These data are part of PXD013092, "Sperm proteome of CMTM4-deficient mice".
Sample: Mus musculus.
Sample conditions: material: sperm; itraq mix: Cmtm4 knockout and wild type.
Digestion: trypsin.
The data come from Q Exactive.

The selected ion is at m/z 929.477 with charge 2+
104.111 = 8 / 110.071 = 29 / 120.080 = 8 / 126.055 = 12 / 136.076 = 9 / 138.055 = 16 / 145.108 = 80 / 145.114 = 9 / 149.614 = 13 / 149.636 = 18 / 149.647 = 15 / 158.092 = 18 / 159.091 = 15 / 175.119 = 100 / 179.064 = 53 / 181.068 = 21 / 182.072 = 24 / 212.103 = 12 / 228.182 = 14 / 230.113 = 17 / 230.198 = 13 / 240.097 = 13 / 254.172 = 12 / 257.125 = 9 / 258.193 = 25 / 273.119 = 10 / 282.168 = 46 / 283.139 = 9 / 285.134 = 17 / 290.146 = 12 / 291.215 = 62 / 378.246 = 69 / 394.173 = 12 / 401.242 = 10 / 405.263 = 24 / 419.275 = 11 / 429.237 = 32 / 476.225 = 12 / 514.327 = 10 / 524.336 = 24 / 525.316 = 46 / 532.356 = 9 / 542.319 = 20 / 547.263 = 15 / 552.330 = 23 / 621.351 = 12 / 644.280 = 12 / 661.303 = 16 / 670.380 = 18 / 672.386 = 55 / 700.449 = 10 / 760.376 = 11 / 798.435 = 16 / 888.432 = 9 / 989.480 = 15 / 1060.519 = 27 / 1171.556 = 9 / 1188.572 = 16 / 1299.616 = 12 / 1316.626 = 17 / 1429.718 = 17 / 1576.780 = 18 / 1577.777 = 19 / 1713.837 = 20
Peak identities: y1 = 175.119, whole tag = 145.108, b1 = 282.168, b2 = 429.237, imm. H = 110.071, y9 = 1060.519, b3 = 542.319, y13 isotope = 1577.777, y1-NH3 = 158.092, b4 = 670.380, y13 = 1576.780, y12 = 1429.718, y11 = 1316.626, int. TQ = 230.113, y10 = 1188.572, y5 = 661.303, b5 = 798.435, y4 = 547.263, imm. W = 159.091, y8 = 989.480, a1 = 254.172, y3 = 476.225, y11-NH3 = 1299.616, y5-NH3 = 644.280, y2 = 290.146, int. TQ-H2O = 212.103, y6 = 760.376, a3 = 514.327, a2 = 401.242, y2-NH3 = 273.119, y7 = 888.432, y10-NH3 = 1171.556, int. QQ = 257.125, imm. F = 120.080
Proposed peptide: (itraq4)-HFLQQATQVNAWDR (high)
Intensity explained: 51%
Cleavages seen: 13 of 13